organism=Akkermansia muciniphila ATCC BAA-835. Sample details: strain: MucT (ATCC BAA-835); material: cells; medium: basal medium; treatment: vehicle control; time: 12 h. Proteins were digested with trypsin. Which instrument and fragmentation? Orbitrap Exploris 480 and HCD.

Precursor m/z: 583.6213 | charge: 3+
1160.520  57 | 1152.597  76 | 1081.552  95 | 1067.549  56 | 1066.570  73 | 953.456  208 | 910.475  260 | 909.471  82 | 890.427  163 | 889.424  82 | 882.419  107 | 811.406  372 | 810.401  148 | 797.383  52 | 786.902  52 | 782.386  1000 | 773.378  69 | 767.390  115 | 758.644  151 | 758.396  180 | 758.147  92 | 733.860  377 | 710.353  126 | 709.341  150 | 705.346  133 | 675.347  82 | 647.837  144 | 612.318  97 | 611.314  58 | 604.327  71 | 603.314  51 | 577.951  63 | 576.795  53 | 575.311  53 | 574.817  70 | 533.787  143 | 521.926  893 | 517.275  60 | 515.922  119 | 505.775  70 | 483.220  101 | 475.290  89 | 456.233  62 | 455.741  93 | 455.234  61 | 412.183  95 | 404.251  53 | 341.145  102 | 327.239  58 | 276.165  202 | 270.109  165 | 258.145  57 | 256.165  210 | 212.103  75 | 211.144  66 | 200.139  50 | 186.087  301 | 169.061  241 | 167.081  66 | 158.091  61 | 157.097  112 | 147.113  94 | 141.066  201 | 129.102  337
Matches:
1) ANPGDAAAKADYEAKEK, probability 0.99
Chemical formula: C74H117N21O28
Calculated monoisotopic mass: 1747.8377 Da
Precursor error: +2.5 ppm
Intensity explained: 57%
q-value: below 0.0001
Taxon: Akkermansia muciniphila
Neutral mass: 1747.842 Da
Stretches of unproven order: A1-N2, K15-E16
Fragment annotation:
1160.520  57 (?) | 1152.597  76 (y10) | 1081.552  95 (y9) | 1067.549  56 (?) | 1066.570  73 (?) | 953.456  208 (y8) | 910.475  260 (?) | 909.471  82 (?) | 890.427  163 (?) | 889.424  82 (?) | 882.419  107 (y7) | 811.406  372 (?) | 810.401  148 (?) | 797.383  52 (?) | 786.902  52 (?) | 782.386  1000 (y15^2+) | 773.378  69 (y15-H2O^2+) | 767.390  115 (y6) | 758.644  151 (?) | 758.396  180 (?) | 758.147  92 (?) | 733.860  377 (y14^2+) | 710.353  126 (?) | 709.341  150 (?) | 705.346  133 (y13^2+) | 675.347  82 (?) | 647.837  144 (y12^2+) | 612.318  97 (y11^2+) | 611.314  58 (?) | 604.327  71 (y5) | 603.314  51 (y11-H2O^2+) | 577.951  63 (precursor-NH3^3+) | 576.795  53 (y10^2+) | 575.311  53 (?) | 574.817  70 (?) | 533.787  143 (?) | 521.926  893 (y15^3+) | 517.275  60 (?) | 515.922  119 (?) | 505.775  70 (?) | 483.220  101 (b11-NH3^2+) | 475.290  89 (y4) | 456.233  62 (?) | 455.741  93 (?) | 455.234  61 (?) | 412.183  95 (internal PGDAA) | 404.251  53 (y3) | 341.145  102 (internal PGDA) | 327.239  58 (?) | 276.165  202 (?) | 270.109  165 (internal PGD) | 258.145  57 (y2-H2O) | 256.165  210 (?) | 212.103  75 (?) | 211.144  66 (?) | 200.139  50 (?) | 186.087  301 (b2) | 169.061  241 (b2-NH3) | 167.081  66 (?) | 158.091  61 (a2) | 157.097  112 (?) | 147.113  94 (y1) | 141.066  201 (?) | 129.102  337 (y1-H2O)